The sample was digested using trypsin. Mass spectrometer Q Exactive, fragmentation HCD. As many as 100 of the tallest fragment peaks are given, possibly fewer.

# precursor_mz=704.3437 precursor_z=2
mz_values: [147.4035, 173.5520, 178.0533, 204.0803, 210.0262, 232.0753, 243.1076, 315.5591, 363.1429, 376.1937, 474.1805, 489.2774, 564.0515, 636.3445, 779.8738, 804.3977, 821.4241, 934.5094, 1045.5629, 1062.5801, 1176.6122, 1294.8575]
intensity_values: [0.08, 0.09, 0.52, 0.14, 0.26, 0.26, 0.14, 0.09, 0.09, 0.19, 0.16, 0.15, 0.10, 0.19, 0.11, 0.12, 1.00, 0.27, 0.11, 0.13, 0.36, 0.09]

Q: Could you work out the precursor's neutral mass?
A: 1406.673 Da; that is (m/z − 1.00728) times 2.

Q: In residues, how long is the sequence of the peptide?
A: Length: 12 residues.

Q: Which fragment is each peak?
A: y3 +SNR 376.1937, y4 +L 489.2774, y5 +F 636.3445, y7 +GQ 821.4241, y8 +L 934.5094, y9 +Q 1062.5801, y10 +N 1176.6122, b2 +AC[Carbamidomethyl] 232.0753, b4 +NQ 474.1805, y7-NH3 804.3977, a2 204.0803, internal NQ 243.1076

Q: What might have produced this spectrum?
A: AC[Carbamidomethyl]NQLGQFLSNR, 99%